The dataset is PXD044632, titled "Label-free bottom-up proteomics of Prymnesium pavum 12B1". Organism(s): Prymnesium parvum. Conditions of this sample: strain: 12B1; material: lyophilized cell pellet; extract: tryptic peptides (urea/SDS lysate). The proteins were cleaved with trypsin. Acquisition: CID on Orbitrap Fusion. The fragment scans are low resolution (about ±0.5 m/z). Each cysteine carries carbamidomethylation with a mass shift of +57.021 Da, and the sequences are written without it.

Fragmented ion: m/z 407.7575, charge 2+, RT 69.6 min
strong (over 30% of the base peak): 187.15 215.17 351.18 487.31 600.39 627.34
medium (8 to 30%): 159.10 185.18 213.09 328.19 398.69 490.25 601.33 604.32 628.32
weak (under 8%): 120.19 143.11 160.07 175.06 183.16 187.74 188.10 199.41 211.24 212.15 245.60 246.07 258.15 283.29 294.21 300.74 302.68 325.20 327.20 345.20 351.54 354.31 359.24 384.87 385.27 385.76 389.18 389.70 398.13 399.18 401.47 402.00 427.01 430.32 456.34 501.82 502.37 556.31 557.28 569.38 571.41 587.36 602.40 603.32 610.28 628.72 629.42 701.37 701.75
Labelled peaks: 175.06 = y1, 246.07 = y2, 359.24 = y3, 430.32 = y4, 487.31 = y5, 600.39 = y6, 300.74 = y6(2+), 215.17 = b2, 328.19 = b3, 385.27 = b4, 456.34 = b5, 569.38 = b6, 187.15 = a2, 398.69 = precursor-H2O(2+), 601.33 = y6 13C
Ranking: {"TLLGALAR": "99%"}
PTMs: none | Theoretical neutral mass: 813.5072 Da | Share of listed intensity explained: 56% | Cleavages seen: 6 of 7 | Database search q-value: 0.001 | From protein: Uncharacterized protein (AB1Y20_003931, A0AB34J8F6) | Protein positions: 124-131 | Organism: Prymnesium parvum | Measured neutral mass: 813.500 Da